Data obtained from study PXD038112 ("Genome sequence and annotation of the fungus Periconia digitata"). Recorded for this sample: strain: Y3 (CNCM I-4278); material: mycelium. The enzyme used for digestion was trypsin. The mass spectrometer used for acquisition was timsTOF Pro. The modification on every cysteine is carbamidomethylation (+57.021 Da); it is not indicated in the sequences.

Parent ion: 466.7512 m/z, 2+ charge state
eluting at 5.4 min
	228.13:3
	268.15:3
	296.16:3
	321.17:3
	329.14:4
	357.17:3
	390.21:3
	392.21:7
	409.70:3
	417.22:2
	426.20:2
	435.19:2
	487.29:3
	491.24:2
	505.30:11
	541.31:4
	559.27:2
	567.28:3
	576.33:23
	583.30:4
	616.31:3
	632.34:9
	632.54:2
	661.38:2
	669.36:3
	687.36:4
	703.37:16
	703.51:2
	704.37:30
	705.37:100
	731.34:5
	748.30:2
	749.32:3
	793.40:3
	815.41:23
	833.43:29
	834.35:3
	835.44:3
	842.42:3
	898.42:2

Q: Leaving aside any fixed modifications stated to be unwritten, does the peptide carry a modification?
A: No, nothing to report.

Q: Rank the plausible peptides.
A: VQEALASSK (99%)

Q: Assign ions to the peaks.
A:
b2	228.13
y3	321.17
internal-QEA	329.14
b3	357.17
y4	392.21
y8^2	417.22
y5-H2O	487.29
y5	505.30
b5	541.31
y6	576.33
y7-H2O	687.36
y7	705.37
y8-H2O	815.41
y8	833.43

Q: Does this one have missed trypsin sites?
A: No missed cleavages.